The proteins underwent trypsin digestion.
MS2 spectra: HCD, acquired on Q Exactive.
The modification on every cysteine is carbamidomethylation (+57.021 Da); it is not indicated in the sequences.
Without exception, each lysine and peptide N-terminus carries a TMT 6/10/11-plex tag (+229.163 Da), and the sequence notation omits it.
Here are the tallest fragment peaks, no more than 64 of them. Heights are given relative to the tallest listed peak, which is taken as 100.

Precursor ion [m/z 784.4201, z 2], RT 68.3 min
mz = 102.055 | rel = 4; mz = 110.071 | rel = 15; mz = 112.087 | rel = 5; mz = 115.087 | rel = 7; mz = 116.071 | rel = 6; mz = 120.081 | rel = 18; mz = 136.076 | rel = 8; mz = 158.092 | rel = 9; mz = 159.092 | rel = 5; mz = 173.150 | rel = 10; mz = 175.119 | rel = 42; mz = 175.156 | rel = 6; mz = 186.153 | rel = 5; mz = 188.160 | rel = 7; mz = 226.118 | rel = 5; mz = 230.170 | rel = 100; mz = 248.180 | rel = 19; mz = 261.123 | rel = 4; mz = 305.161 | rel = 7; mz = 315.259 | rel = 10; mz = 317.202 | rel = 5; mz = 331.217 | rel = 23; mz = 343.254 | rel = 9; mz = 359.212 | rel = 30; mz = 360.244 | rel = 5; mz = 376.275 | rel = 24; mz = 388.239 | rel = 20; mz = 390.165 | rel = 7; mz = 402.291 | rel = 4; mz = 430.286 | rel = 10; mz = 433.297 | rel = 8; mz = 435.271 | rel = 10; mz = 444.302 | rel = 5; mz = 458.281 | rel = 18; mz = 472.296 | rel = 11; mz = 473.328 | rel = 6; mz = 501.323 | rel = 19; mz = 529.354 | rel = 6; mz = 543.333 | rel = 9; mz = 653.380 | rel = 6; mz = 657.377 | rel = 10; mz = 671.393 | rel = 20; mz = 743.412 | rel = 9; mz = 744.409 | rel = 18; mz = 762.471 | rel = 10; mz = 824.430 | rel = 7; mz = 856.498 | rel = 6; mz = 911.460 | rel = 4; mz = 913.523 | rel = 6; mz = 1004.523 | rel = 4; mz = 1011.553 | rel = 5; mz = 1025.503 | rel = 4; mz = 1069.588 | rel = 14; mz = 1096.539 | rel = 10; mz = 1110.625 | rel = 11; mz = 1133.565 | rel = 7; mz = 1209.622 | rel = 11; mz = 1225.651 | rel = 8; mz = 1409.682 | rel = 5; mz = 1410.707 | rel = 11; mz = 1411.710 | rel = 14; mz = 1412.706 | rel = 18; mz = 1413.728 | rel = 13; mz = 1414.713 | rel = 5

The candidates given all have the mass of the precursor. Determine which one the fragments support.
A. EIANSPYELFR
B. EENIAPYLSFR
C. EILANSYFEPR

Answer: A

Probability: 0.99
Ion assignments:
175.119,y1
435.271,y3
824.430,y6
911.460,y7
1025.503,y8
1096.539,y9
1209.622,y10
359.212,b1
472.296,b2
543.333,b3
657.377,b4
744.409,b5
1004.523,b7
1133.565,b8
158.092,y1-NH3
305.161,y2-NH3
331.217,a1
444.302,a2
390.165,int. PYE
102.055,imm E
112.087,imm R-NH3
120.081,imm F
136.076,imm Y
230.170,intact tag